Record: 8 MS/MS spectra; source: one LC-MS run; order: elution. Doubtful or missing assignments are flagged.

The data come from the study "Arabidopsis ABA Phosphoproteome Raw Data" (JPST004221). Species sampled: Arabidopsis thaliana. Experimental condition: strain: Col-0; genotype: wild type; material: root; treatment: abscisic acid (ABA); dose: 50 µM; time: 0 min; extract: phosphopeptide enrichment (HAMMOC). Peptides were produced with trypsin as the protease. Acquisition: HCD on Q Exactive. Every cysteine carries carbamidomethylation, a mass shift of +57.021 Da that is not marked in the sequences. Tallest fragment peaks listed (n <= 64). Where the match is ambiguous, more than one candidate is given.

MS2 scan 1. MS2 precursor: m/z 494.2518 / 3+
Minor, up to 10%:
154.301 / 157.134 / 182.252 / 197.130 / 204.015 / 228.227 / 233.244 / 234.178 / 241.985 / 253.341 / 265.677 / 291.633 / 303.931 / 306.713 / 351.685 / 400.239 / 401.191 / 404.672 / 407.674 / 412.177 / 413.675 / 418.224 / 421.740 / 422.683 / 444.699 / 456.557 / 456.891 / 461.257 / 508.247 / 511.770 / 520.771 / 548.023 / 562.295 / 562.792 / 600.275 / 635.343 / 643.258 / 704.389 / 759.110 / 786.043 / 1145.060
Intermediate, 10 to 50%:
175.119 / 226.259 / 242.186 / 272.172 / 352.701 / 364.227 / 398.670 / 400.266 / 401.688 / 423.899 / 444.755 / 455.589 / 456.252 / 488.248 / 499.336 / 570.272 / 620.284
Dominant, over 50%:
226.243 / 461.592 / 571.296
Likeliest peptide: LKTES[Phospho]DDLVKPR 0.99
Formula: C60H106N17O24P; Error: +0.1 ppm; Measured neutral mass: 1479.734 Da
Ions assigned: y1 = 175.119; y2 = 272.172; y3 = 400.266; y4 = 499.336; y5(2+) = 306.713; y6(2+) = 364.227; y7(2+) = 421.740; y10(2+) = 620.284; y11(3+) = 456.557; b2 = 242.186; y8-H3PO4(2+) = 456.252; y9-H3PO4(2+) = 520.771; y10-H3PO4(2+) = 571.296; y11-H3PO4(2+) = 635.343; parent-H3PO4(3+) = 461.592; parent-H2O(3+) = 488.248; y11(3+) iso1 = 456.891

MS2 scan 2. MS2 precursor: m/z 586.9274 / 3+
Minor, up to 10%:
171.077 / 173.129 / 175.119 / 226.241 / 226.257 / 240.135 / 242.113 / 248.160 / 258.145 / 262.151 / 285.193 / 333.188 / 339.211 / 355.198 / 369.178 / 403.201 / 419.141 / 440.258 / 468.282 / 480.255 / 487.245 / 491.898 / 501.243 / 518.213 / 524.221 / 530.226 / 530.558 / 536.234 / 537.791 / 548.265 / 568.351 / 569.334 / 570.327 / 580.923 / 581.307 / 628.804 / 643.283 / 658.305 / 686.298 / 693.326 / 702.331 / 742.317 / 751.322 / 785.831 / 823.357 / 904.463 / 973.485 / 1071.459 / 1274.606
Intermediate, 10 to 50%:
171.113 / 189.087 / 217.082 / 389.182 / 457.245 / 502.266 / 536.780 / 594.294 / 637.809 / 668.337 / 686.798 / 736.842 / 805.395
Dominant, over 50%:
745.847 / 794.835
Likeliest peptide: AVSESDVS[Phospho]VHSTFASR 0.99
Formula: C70H112N21O30P; Error: -1.0 ppm; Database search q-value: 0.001; Measured neutral mass: 1757.760 Da
Ions assigned: y1 = 175.119; y2 = 262.151; y3 = 333.188; y4 = 480.255; y5 = 581.307; y6 = 668.337; y7 = 805.395; y7(2+) = 403.201; y8 = 904.463; y9 = 1071.459; y9(2+) = 536.234; y11(2+) = 643.283; y12(2+) = 686.798; y13(2+) = 751.322; y14(2+) = 794.835; y14(3+) = 530.226; b2 = 171.113; b3 = 258.145; y9-H3PO4 = 973.485; y9-H3PO4(2+) = 487.245; y10-H3PO4(2+) = 536.780; y11-H3PO4(2+) = 594.294; y12-H3PO4 = 1274.606; y12-H3PO4(2+) = 637.809; y13-H3PO4(2+) = 702.331; y13-H2O(2+) = 742.317; y14-H3PO4(2+) = 745.847; y14-H2O(2+) = 785.831; b3-H2O = 240.135; b4-H2O = 369.178; parent-H2O(3+) = 580.923; internal ST-H2O = 171.077; internal ST = 189.087; internal SE = 217.082; internal SESD = 419.141; y14(3+) iso1 = 530.558

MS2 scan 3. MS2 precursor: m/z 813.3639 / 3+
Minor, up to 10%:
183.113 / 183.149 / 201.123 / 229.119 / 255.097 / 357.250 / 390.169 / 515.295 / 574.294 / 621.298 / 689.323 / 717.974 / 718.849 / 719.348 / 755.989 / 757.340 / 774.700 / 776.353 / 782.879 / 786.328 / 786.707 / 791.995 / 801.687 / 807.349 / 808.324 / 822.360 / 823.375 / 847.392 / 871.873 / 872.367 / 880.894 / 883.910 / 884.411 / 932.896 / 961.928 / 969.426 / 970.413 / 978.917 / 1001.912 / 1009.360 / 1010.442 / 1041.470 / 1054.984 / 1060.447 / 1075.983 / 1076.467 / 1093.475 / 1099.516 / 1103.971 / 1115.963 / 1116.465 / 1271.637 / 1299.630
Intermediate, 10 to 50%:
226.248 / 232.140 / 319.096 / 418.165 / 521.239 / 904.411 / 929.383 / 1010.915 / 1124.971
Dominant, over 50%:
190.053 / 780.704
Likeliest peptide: RSGFPSSPS[Phospho]VDSLHGASN[Deamidated]GVADGR 0.90
Formula: C97H153N32O40P; Error: +1.6 ppm; Measured neutral mass: 2437.070 Da
Ions assigned: y2 = 232.140; y6 = 574.294; y7 = 689.323; y8 = 776.353; y9 = 847.392; y10 = 904.411; y11 = 1041.470; y11(2+) = 521.239; y13(2+) = 621.298; b7 = 719.348; b18(2+) = 932.896; b22(2+) = 1103.971; b11-H3PO4 = 1099.516; b13-H3PO4 = 1299.630; b14-H3PO4(2+) = 718.849; b16-H3PO4(2+) = 782.879; b18-H3PO4(2+) = 883.910; b22-H3PO4(2+) = 1054.984; parent-H3PO4(3+) = 780.704; internal SL-H2O = 183.113; internal SL = 201.123; b18-H3PO4(2+) iso1 = 884.411

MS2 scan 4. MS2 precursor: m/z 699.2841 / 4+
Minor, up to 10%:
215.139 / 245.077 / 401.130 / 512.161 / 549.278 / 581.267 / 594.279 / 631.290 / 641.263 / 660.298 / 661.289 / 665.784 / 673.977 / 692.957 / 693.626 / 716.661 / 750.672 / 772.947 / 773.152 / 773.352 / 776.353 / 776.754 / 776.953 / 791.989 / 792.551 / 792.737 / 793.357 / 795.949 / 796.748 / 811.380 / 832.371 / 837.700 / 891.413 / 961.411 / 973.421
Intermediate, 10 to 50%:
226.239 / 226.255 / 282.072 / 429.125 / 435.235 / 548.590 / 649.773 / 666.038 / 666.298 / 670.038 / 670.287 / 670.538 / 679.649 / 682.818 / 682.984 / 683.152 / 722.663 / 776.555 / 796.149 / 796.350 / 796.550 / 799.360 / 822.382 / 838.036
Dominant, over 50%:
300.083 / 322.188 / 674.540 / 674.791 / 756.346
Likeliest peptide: S[Phospho]DDETEQQHPWGTQIENHSGDFR as its M+1 isotope 0.85; alternatively something unlisted 0.15
Formula: C113H162N35O47P; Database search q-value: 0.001; Measured neutral mass: 2793.107 Da (M+1 peak)
Ions assigned: y2 = 322.188; y5 = 581.267; y7 = 832.371; y8 = 961.411; y14(2+) = 822.382; y14(3+) = 548.590; y15(3+) = 594.279; y17(3+) = 679.649; y18(3+) = 722.663; y19(3+) = 756.346; y20(3+) = 799.360; y21(3+) = 837.700; b3-H3PO4 = 300.083; b4-H3PO4 = 429.125; parent-H3PO4(4+) = 674.540; parent-H3PO4(4+) iso1 = 674.791; y21(3+) iso1 = 838.036

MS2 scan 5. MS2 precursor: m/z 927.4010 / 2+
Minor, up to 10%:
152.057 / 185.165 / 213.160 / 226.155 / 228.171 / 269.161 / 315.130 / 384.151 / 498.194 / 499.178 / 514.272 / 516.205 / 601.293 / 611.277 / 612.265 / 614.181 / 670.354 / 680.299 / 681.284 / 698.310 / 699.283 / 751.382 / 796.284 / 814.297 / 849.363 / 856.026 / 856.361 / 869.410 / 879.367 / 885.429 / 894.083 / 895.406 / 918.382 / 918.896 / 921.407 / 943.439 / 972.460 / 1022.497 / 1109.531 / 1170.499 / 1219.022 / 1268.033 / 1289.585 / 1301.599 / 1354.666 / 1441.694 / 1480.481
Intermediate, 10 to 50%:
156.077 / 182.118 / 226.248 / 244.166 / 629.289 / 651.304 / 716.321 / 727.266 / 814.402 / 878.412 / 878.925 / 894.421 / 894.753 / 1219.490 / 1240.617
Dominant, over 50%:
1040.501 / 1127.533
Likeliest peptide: TGS[Phospho]SSNISPEGSGGSSLLH 0.35; alternatively TGSS[Phospho]SNISPEGSGGSSLLH 0.30; alternatively T[Phospho]GSSSNISPEGSGGSSLLH 0.25
Localization is not certain.
Measured neutral mass: 1852.787 Da
Ions assigned (first sequence): y1 = 156.077; y2 = 269.161; y7 = 670.354; y9 = 814.402; y10 = 943.439; y11 = 1040.501; y12 = 1127.533; y13 = 1240.617; y14 = 1354.666; y15 = 1441.694; b6 = 614.181; b7 = 727.266; b8 = 814.297; y11-H2O = 1022.497; y12-H2O = 1109.531; b4-H3PO4 = 315.130; b6-H3PO4 = 516.205; b7-H3PO4 = 629.289; b8-H3PO4 = 716.321; b8-H2O = 796.284; parent-H3PO4(2+) = 878.412

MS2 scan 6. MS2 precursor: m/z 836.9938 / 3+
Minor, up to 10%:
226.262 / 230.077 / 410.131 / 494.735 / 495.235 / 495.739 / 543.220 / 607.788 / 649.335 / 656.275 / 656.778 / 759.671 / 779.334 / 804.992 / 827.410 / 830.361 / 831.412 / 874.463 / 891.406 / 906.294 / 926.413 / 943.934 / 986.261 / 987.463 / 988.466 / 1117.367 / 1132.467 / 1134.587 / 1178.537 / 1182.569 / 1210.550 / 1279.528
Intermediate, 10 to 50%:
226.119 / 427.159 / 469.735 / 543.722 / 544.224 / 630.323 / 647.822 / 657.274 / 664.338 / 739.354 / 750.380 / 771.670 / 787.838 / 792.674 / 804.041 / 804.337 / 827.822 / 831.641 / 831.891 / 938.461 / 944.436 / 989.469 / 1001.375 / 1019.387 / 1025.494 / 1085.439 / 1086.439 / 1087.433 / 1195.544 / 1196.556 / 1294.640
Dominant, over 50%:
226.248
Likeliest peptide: DNNT[Phospho]PS[Phospho]QSIIS[Phospho]SSTSTM[Oxidation]QNLK 0.60; alternatively DNNT[Phospho]PS[Phospho]QSIISS[Phospho]STSTM[Oxidation]QNLK 0.10; alternatively DNNT[Phospho]PSQS[Phospho]IIS[Phospho]SSTSTM[Oxidation]QNLK 0.10; alternatively something unlisted 0.20
Localization is not certain.
Measured neutral mass: 2507.960 Da
Ions assigned (first sequence): y5 = 649.335; y6 = 750.380; y8 = 938.461; y8(2+) = 469.735; y9 = 1025.494; y11 = 1279.528; b2 = 230.077; b9 = 1117.367; y8-CH4SO = 874.463; y12-H3PO4 = 1294.640; y12-H3PO4(2+) = 647.822; y17-H3PO4(2+) = 943.934; b4-H3PO4 = 427.159; b8-H3PO4 = 906.294; b8-H2O = 986.261; b9-H3PO4 = 1019.387; b10-H3PO4 = 1132.467; parent-H3PO4(3+) = 804.337; y17-H3PO4(2+) iso1 = 944.436

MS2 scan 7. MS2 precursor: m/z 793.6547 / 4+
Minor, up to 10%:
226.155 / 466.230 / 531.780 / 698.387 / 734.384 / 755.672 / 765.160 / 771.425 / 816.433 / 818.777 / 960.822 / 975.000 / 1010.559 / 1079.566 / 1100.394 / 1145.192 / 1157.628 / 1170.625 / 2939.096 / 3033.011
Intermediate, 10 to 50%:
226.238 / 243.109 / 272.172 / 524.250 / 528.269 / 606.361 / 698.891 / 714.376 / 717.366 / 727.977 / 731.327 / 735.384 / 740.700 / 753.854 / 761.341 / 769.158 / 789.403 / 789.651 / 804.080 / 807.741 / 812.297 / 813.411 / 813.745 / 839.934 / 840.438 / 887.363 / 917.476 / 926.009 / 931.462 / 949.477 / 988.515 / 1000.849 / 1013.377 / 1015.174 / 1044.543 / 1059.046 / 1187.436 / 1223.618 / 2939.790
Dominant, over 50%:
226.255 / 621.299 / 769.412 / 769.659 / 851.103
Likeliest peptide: KYGPDGTVVALS[Phospho]PKPISSAPAPSHLPPPSSH 0.90
Formula: C140H220N37O45P; Error: +3.0 ppm; Measured neutral mass: 3170.590 Da
Ions assigned: y2 = 243.109; y5 = 524.250; y6 = 621.299; y7 = 734.384; y10(2+) = 528.269; y12 = 1223.618; y17(2+) = 839.934; y29(3+) = 960.822; y30(3+) = 1015.174; b9 = 917.476; b10 = 988.515; b19(2+) = 975.000; b21(2+) = 1059.046; b24(3+) = 813.411; b25(3+) = 851.103; b12-H3PO4 = 1170.625; b14-H3PO4(2+) = 698.387; b19-H3PO4(2+) = 926.009; parent-H3PO4(4+) = 769.158; parent-NH3(4+) = 789.403; internal PPPSS = 466.230; b14-H3PO4(2+) iso1 = 698.891; parent-H3PO4(4+) iso1 = 769.412; parent-H3PO4(4+) iso2 = 769.659; parent-NH3(4+) iso1 = 789.651; b24(3+) iso1 = 813.745; y17(2+) iso1 = 840.438

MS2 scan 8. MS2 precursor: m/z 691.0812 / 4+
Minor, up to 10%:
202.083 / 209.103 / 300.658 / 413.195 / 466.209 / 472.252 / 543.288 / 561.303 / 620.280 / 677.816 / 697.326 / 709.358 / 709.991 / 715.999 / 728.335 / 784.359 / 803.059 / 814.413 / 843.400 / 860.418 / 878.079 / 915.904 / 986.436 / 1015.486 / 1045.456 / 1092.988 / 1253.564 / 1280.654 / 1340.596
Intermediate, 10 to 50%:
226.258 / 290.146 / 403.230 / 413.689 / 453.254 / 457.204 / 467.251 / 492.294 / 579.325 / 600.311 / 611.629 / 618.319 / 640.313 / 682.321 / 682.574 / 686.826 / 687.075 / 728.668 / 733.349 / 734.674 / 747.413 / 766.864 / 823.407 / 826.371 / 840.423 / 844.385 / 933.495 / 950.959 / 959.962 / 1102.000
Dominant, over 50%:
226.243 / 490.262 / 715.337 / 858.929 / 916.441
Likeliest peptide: no reliable match
Measured neutral mass: 2760.296 Da